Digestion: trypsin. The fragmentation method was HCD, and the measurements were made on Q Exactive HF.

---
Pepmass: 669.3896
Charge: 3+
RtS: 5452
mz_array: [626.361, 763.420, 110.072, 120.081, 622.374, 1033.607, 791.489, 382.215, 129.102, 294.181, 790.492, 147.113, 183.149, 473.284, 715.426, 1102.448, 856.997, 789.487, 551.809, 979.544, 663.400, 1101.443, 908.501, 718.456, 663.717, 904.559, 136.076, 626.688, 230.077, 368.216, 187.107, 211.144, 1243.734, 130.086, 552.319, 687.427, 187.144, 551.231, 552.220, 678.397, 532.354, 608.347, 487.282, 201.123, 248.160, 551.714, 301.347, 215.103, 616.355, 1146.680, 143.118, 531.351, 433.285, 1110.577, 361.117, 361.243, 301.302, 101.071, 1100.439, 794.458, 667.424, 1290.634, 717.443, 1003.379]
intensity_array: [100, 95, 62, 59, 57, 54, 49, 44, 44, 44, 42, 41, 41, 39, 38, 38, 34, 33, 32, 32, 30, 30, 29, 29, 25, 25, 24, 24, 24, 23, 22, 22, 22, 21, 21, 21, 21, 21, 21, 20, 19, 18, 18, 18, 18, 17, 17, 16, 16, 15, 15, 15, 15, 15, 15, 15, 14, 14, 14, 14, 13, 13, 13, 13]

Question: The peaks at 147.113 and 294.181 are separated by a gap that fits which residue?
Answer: A residue mass of 147.068, that of phenylalanine (F), matches the observed gap of 147.068.

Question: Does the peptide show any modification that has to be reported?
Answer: No reportable modification.

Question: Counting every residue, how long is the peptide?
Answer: 17 residues in total.

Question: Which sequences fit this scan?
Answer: {"RLLAGDHPIELLLRDFK": "99%"}

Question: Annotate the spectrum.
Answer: 626.361: b6 | 763.420: b7 | 110.072: imm(H) | 120.081: imm(F) | 622.374: y10²⁺ | 1033.607: y8 | 382.215: b7²⁺ | 129.102: y1-H2O | 294.181: y2 | 147.113: y1 | 183.149: PI-CO internal | 856.997: b15²⁺ | 551.809: b10²⁺ | 663.717: precursor-NH3³⁺ | 904.559: y7 | 211.144: PI internal | 1243.734: y10 | 130.086: y1-NH3 | 678.397: y5 | 608.347: b11²⁺ | 487.282: b9²⁺ | 1146.680: y9
Likely co-fragmented peptide: NDMANMYVLLR (2+, m/z 670.33): 230.077: b2 | 361.117: b3 | 794.458: y6 | 908.501: y7 | 979.544: y8 | 1110.577: y9